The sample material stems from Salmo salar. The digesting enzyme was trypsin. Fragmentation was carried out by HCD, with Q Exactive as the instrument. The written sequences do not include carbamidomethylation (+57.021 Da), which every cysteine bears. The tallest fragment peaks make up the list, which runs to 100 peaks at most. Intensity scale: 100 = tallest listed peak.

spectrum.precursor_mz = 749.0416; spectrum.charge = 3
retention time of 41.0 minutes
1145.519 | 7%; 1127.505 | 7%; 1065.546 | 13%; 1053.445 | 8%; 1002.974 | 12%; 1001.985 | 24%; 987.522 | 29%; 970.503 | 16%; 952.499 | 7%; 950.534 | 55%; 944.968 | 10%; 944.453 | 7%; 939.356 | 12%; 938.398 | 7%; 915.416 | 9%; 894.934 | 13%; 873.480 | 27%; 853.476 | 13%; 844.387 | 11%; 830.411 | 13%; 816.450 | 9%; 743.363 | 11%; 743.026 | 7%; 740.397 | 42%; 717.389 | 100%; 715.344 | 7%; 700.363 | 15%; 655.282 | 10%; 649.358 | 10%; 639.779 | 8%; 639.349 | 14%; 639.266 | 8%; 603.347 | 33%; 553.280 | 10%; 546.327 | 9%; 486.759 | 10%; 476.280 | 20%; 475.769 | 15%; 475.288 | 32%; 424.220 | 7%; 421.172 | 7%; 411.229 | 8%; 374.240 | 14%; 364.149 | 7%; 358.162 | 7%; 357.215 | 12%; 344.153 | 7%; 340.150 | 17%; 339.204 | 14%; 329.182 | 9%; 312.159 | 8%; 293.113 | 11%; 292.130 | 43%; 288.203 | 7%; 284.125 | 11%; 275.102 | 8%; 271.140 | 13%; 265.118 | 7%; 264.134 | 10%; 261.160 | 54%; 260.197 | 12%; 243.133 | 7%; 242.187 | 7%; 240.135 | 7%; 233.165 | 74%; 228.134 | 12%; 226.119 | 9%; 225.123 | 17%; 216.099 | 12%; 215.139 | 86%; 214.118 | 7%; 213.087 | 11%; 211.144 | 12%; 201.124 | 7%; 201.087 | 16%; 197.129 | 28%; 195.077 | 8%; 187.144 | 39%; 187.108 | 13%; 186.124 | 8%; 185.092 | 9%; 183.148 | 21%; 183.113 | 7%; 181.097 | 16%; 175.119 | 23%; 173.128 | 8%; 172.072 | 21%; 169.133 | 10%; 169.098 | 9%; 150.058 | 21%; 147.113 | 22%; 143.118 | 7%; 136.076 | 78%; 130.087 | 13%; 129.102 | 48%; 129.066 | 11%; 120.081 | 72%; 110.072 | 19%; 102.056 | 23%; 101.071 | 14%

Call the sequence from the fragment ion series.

The precursor at m/z 749.0416, charge 3+, has a neutral mass of 2244.103 Da.

The y series goes from the C-terminus, and its starting value is water plus a proton (19.018):
y1 147.113: +128.095 = K
y2 260.197: +113.084 = L/I
y3 374.240: +114.043 = N
y4 475.288: +101.048 = T
y5 546.327: +71.039 = A
y6 603.347: +57.020 = G
y7 717.389: +114.042 = N
y8 816.450: +99.061 = V
y9 873.480: +57.030 = G
y10 987.522: +114.042 = N
From the last y ion to the intact peptide (MH+): 1257.59 = residues left unassigned

Reading from the N-terminal end, the b series starts at a proton (1.007):
b2 261.160: +260.153 = a gap that fits F + L/I (order open)
b3 424.220: +163.060 = Y
b5 715.344: +291.124 = a gap that fits Q + Y (order open)
b6 844.387: +129.043 = E
b? 1145.519: +301.132 = residues left unassigned

Across the two ladders, b 1145.519 to the complement of y 987.522: 113.08 = L/I

So far the sequence reads <260.153>Y<291.124>E<301.132>LNGVNGATNLK, with masses in place of the unread parts. L stands for leucine or isoleucine, which have the same mass.

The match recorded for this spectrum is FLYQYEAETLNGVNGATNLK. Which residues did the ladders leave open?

260.153 = FL (calculated 260.152)
291.124 = QY (calculated 291.122)
301.132 = AET (calculated 301.127)
Calculated mass 2244.106 Da; observed 2244.103 Da.

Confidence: very strong
Peak annotations:
ion	m/z
immonium Q	101.071
immonium E	102.056
immonium F	120.081
y1-H2O	129.102
y1-NH3	130.087
immonium Y	136.076
y1	147.113
a2	233.165
y2-H2O	242.187
y2	260.197
b2	261.160
int(NGV)	271.140
int(TLN)	329.182
y3-NH3	357.215
int(YEA)	364.149
y3	374.240
int(QYE)	421.172
b3	424.220
y4	475.288
y5	546.327
y6	603.347
y7-NH3	700.363
b5	715.344
y7	717.389
precursor-NH3+++	743.363
y8	816.450
b6	844.387
y9	873.480
y10-NH3	970.503
y10	987.522
b9-H2O	1127.505
b9	1145.519